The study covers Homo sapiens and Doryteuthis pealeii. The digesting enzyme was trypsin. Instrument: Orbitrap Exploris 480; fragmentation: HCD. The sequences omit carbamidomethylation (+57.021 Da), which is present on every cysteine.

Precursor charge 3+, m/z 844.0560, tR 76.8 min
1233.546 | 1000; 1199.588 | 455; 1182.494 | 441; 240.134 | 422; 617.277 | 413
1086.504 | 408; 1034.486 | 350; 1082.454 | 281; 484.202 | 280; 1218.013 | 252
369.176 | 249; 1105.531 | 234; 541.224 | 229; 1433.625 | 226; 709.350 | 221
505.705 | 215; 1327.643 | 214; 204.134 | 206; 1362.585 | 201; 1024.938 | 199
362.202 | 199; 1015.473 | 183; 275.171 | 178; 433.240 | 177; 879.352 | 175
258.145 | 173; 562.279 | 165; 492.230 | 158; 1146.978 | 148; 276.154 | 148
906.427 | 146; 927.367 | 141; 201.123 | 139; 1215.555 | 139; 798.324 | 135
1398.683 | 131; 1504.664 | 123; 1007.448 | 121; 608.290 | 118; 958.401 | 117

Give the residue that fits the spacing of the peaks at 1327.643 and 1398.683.
gap=71.040; residue=alanine (A); residue mass=71.037

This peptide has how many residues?
Residue count: 24.

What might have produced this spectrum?
ISELDDRADALQAGAS(ph)QFEASAGK
Reliability: near certain, 99%

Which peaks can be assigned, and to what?
ion	m/z
b2	201.123
y2	204.134
y3-NH3	258.145
y3	275.171
y4	362.202
y5	433.240
y6	562.279
y7	709.350
y9-H3PO4	906.427
b9	1015.473
y11-H3PO4	1034.486
b10	1086.504
y12-H3PO4	1105.531
b11	1199.588
b12	1327.643
b13	1398.683

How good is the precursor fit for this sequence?
Compared with the calculated m/z (844.0534), the error amounts to +3.1 ppm.

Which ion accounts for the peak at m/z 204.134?
m/z 204.134: y2, the last 2 residues (GK), charge 1+.

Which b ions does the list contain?
b2, b9, b10, b11, b12 and b13.